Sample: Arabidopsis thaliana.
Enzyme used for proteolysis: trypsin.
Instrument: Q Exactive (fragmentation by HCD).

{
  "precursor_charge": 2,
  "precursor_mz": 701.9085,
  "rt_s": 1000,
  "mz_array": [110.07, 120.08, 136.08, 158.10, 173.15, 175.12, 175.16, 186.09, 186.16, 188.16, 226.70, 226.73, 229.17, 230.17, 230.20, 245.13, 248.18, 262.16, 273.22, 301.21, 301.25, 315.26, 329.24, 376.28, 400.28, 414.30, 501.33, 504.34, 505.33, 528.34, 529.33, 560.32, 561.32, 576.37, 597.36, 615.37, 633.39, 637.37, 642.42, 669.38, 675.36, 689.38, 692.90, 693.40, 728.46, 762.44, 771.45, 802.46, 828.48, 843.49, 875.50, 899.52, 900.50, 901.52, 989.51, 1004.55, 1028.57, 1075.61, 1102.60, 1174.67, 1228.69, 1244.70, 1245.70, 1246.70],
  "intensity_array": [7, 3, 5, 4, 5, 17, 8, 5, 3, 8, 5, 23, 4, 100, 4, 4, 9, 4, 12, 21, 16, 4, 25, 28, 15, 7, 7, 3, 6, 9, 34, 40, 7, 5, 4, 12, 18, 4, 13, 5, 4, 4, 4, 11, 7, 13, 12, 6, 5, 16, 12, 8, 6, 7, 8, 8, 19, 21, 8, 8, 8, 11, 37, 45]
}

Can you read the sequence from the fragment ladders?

The neutral mass calculated from the precursor m/z 701.9085 and charge 2+ is 1401.802 Da.

Starting from water plus a proton (19.018), the y series reads from the C-terminus:
y1 175.12: +156.10 = R
y2 262.16: +87.04 = S
y 560.32: +298.16 = a gap, not read here
y 675.36: +115.04 = D
y 989.51: +314.15 = possibly Q + W (order not shown)
y 1102.60: +113.09 = L/I
From the last y ion to the whole peptide (MH+): 300.21 = A with the terminal +229.16

The b-ion series, read from the N-terminus, with a start of 1.007 (one proton):
b1 301.21: +300.20 = A with the terminal +229.16
b2 414.30: +113.09 = L/I
b3 528.34: +114.04 = N
b4 615.37: +87.03 = S
b5 728.46: +113.09 = L/I
b6 843.49: +115.03 = D
b7 900.50: +57.01 = G
b8 1028.57: +128.07 = Q
b10 1228.69: +200.12 = possibly L/I + S, or T + V (order not shown)
Mass difference, last b ion to MH+ minus H2O: 156.11 = R

Across the two ladders, b 1028.57 to the complement of y 262.16: 113.09 = L/I

[TMT6plex]-ALNSIDGQISR, calculated mass 1401.778 Da, is the peptide that was matched. The mass differences alone cannot distinguish L from I.

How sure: 99%
Matched peaks: 175.12 y1 +R, 262.16 y2 +S, 560.32 y5 +GQI, 675.36 y6 +D, 989.51 y9 +NSI, 1102.60 y10 +L, 301.21 b1 +[TMT6plex]-A, 414.30 b2 +L, 528.34 b3 +N, 615.37 b4 +S, 728.46 b5 +I, 843.49 b6 +D, 900.50 b7 +G, 1028.57 b8 +Q, 1228.69 b10 +IS, 158.10 y1-17, 245.13 y2-17, 597.36 b4-18, 273.22 a1, 692.90 parent-18^2, 230.17 tag ion, 561.32 y5 M+1, 901.52 b7 M+1
Further peaks fit a co-eluting peptide: [TMT6plex]-VAEIEGAEK[TMT6plex]/2 at m/z 702.42, with 376.28 y1, 400.28 b2, 505.33 y2, 529.33 b3, 576.37 y3, 633.39 y4, 642.42 b4, 762.44 y5, 771.45 b5, 828.48 b6, 875.50 y6, 899.52 b7, 1004.55 y7, 1075.61 y8